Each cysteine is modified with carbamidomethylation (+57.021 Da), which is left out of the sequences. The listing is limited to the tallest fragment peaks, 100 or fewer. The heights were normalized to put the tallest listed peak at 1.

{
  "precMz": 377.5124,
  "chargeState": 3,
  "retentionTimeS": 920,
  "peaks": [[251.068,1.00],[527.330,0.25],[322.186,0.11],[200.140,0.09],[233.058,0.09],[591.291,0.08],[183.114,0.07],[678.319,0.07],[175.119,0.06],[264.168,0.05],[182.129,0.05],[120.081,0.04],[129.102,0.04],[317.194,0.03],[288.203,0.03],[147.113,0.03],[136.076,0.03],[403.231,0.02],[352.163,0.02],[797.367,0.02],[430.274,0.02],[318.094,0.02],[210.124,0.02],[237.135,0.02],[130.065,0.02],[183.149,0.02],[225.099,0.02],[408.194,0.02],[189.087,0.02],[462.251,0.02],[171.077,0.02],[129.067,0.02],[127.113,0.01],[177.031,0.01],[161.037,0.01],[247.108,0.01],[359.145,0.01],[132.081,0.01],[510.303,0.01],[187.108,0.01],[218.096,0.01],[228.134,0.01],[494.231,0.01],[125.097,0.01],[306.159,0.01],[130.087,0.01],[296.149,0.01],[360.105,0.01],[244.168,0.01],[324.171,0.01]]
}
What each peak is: 175.119 (y1 +R), 322.186 (y2 +F), 591.291 (y5 +PGN[Deamidated]), 296.149 (y5++), 678.319 (y6 +S), 408.194 (y7++ +H), 797.367 (y7-H2O), 189.087 (a2), 120.081 (F immonium)
Rank 1: TDVHSPGN[Deamidated]FR 95%
Mods: deamidation on N8; Elemental formula: C48H71N15O17; Error: +0.1 ppm; Share of listed intensity explained: 17%; Cleavages seen: 5 of 9; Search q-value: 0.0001; Residues whose order the peaks leave open: T1-V3, P6-N8

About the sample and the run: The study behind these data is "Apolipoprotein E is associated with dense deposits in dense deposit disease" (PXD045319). Derived from Homo sapiens. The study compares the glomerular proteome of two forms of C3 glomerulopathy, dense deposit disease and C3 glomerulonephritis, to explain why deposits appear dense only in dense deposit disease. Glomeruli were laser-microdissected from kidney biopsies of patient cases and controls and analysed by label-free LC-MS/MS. Recorded for this sample: material: laser-microdissected glomeruli (FFPE kidney biopsy). Proteolytic enzyme: trypsin.